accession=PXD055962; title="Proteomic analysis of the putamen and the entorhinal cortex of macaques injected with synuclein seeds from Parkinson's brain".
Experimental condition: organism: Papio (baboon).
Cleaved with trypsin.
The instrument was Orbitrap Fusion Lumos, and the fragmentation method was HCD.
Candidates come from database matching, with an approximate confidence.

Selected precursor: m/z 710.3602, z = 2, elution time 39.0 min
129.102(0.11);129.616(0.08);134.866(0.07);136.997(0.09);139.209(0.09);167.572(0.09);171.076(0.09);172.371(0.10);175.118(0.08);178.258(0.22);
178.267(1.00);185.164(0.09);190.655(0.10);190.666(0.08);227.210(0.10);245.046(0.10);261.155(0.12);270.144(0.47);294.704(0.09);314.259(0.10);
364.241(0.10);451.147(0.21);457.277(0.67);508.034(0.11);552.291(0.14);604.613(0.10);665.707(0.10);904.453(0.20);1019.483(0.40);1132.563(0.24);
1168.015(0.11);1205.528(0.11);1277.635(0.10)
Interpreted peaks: 261.155: y2 +NK, 457.277: y4 +PV, 904.453: y8, 1019.483: y9 +D, 1132.563: y10 +I, 129.102: y1-H2O, 171.076: b2-H2O, 270.144: b3-H2O
Peptide: STVIDSSC(+71.04)VPVNK (prob. 35%)
Neutral mass: 1418.706 Da